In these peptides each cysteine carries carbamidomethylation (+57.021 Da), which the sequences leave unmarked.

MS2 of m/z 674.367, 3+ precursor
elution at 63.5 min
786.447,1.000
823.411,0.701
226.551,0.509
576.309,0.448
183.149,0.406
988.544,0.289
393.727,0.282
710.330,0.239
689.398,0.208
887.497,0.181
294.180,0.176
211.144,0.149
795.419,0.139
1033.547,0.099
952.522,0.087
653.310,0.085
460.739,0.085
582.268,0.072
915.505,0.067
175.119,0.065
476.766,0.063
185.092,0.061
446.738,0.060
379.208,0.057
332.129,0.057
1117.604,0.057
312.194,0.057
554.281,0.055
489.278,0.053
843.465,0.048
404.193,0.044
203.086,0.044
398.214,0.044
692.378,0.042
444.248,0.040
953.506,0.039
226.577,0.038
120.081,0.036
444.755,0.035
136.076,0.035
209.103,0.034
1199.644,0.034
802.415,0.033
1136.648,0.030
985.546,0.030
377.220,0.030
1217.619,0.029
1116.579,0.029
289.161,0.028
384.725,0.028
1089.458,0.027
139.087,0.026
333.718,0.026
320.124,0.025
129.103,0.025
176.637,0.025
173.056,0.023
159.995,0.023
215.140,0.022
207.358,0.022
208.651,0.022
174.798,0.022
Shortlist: {"MAELHAGIPISTPISTINR": "80%", "MAELHAGIPITSPISTINR": "20%"}
Neutral mass: 2020.079 Da
What each peak is under the best match:
* 823.411 = b8
* 988.544 = y9
* 710.330 = b7
* 294.180 = internal TPI-H2O
* 795.419 = a8
* 1033.547 = b10
* 653.310 = b6
* 460.739 = b9^2+
* 582.268 = b5
* 175.119 = y1
* 379.208 = internal LHAG
* 332.129 = b3
* 312.194 = internal TPI
* 203.086 = b2
* 289.161 = y2

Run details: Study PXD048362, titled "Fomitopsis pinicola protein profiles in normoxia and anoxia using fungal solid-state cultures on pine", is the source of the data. Derived from Fomitopsis pinicola. The digest was prepared with trypsin. Data acquired on Orbitrap Exploris 480.